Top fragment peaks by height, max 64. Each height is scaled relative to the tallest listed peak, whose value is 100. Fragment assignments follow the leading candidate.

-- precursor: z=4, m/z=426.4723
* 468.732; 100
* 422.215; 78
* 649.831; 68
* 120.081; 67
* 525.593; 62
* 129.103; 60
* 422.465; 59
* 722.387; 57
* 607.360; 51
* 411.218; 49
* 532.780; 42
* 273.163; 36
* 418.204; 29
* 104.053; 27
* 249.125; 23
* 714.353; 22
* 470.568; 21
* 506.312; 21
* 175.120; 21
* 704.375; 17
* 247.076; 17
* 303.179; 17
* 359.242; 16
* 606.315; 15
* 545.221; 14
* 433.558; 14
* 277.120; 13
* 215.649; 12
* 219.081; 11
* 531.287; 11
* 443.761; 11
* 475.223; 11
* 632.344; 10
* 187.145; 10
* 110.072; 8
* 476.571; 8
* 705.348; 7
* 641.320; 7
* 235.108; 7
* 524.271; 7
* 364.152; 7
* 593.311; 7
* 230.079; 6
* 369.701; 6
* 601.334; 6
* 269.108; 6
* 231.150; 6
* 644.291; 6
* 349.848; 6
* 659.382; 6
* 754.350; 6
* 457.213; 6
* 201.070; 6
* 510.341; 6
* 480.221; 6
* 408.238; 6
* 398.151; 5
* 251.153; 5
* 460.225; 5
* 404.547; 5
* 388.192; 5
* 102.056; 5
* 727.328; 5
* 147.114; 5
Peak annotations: [(175.120, "y1+ +R"), (215.649, "y3++ +RV"), (273.163, "y4++ +D"), (411.218, "y6++ +FE"), (468.732, "y7++ +D"), (532.780, "y8++ +K"), (606.315, "y9++ +F"), (404.547, "y9+++"), (649.831, "y10++ +S"), (433.558, "y10+++"), (714.353, "y11++ +E"), (476.571, "y11+++"), (525.593, "y12+++ +F"), (524.271, "y8-NH3++"), (641.320, "y10-NH3++"), (705.348, "y11-H2O++"), (388.192, "b3-NH3+"), (475.223, "b4-NH3+"), (422.215, "prec-NH3++++"), (235.108, "internal SF"), (249.125, "internal FE-CO"), (277.120, "internal FE"), (364.152, "internal FES"), (102.056, "imm E"), (120.081, "imm F"), (422.465, "prec-NH3++++ iso1")]
Best match: KFESFKDFEDRVR - 99%
Calculated monoisotopic mass: 1701.8475 Da; Precursor error: +7.4 ppm; Intensity explained: 59%; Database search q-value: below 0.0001; Protein: Conserved hypothetical archaeal protein (MMP0091, Q6M127); Residues whose order the peaks leave open: F8-E9, R11-V12
Probably co-isolated: MDTFAIR/2 at m/z 427.22, with b2+ 247.076, y3+ 359.242, y4+ 506.312, y5+ 607.360, y6+ 722.387

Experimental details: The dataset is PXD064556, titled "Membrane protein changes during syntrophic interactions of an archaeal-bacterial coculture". Species in the dataset: Nitratidesulfovibrio vulgaris str. Hildenborough and Methanococcus maripaludis S2. Conditions of this sample: material: whole cells; medium: CCMA medium, anaerobic, 37 °C; time: stationary phase. The proteins underwent trypsin digestion. MS/MS on Orbitrap Exploris 480, fragmentation by HCD.